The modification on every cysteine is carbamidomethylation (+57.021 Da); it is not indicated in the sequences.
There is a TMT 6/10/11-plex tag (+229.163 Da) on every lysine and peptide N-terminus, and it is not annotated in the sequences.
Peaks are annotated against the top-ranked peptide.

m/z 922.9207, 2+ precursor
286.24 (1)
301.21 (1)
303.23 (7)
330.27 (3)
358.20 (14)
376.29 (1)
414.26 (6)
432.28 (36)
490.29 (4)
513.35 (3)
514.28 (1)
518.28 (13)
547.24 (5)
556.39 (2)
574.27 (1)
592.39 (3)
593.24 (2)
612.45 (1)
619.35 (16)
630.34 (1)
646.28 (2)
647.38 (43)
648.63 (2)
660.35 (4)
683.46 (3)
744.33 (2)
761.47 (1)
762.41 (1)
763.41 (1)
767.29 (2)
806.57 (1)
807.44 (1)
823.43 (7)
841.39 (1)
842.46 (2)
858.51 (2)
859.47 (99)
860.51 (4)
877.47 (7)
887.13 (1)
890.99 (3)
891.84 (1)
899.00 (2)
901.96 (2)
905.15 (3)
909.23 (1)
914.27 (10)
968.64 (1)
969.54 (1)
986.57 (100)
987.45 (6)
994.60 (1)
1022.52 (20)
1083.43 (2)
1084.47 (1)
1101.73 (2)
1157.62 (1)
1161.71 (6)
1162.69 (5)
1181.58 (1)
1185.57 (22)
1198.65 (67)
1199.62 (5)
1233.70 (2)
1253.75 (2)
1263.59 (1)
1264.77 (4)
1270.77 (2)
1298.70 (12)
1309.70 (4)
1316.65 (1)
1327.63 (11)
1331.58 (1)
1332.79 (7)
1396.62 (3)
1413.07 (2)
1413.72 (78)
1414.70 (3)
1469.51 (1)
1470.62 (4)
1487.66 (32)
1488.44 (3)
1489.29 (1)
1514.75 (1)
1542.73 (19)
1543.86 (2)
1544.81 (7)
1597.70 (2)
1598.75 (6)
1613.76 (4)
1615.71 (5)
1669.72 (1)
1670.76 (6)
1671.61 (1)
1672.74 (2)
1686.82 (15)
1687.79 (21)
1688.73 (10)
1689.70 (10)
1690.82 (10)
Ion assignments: {"303.23": "y3+", "432.28": "y4+", "547.24": "y5+", "660.35": "y6+", "823.43": "y7+", "986.57": "y8+", "1198.65": "y10+", "1327.63": "y11+", "1487.66": "y12+", "358.20": "b1+", "518.28": "b2+", "647.38": "b3+", "859.47": "b5+", "1022.52": "b6+", "1185.57": "b7+", "1298.70": "b8+", "1413.72": "b9+", "1542.73": "b10+", "1613.76": "b11+", "1670.76": "b12+", "414.26": "y4-H2O+", "1309.70": "y11-H2O+", "1470.62": "y12-NH3+", "842.46": "b5-NH3+", "1396.62": "b9-NH3+", "330.27": "a1+", "490.29": "a2+", "619.35": "a3+", "914.27": "p-H2O++", "860.51": "b5+ isotope", "987.45": "y8+ isotope", "1199.62": "y10+ isotope", "1414.70": "b9+ isotope", "1543.86": "b10+ isotope", "1671.61": "b12+ isotope"}
Best match: QCEPDYYLDEAGR
Confidence: 99%
Formula: C76[13C]4H118N19[15N]O28S
Cleavages seen: 11 of 12
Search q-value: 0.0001
Organism: Homo sapiens
Stretches of unproven order: P4-D5

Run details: Sampled organism(s): Homo sapiens. Recorded for this sample: run type: fraction series; strain: Jurkat; material: cells; health: T-cell acute lymphoblastic leukemia cell line; time: 4 hours; tmt channels: vehicle (DMSO) x3, ALV1 1 µM, ALV2 1 µM; fraction: 11. Enzyme used for proteolysis: trypsin. Peptides were fragmented with CID and the spectra were recorded on Orbitrap Fusion Lumos. Low-resolution MS/MS; allow 0.5 m/z on fragment masses.